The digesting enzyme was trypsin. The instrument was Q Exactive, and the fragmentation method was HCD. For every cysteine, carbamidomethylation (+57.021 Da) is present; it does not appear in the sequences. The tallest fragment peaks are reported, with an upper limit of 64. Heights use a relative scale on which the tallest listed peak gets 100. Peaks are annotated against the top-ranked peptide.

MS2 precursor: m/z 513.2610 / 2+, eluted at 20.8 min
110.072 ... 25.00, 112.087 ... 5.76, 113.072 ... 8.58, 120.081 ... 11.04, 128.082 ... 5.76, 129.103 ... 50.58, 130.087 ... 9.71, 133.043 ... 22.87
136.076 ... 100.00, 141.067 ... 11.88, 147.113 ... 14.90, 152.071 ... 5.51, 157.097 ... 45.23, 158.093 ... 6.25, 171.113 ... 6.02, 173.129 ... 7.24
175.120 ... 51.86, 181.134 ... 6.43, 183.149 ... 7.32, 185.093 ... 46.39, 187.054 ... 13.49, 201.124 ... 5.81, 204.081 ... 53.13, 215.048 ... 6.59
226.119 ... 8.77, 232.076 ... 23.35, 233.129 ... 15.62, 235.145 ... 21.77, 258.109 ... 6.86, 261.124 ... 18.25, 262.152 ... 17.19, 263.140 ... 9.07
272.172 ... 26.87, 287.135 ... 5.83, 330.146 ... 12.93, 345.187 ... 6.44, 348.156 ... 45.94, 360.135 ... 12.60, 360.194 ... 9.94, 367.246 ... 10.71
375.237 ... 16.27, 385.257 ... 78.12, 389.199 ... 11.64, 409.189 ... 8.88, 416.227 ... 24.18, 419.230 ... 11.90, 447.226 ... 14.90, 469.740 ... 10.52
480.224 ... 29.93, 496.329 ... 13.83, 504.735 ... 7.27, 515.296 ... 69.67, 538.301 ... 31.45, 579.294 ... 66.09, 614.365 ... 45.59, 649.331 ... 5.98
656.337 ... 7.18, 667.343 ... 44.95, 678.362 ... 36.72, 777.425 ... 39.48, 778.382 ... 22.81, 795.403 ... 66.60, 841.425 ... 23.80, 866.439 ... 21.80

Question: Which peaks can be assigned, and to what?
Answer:
immonium Y	136.076
y5-64	515.296
y5	579.294
y1	175.120
b2	185.093
b3	348.156
y6-64	614.365
a2	157.097
y7-64	777.425
y6	678.362
y4	480.224
y4-64	416.227
y7	841.425
b4	447.226
b3-18	330.146
a4	419.230
y8(2+)	469.740
internal PYV	360.194
y3	409.189
y3-64	345.187
y1-17	158.093
immonium R-17	112.087

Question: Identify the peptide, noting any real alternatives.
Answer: SPYVVASM(+15.99)R [high, 99%]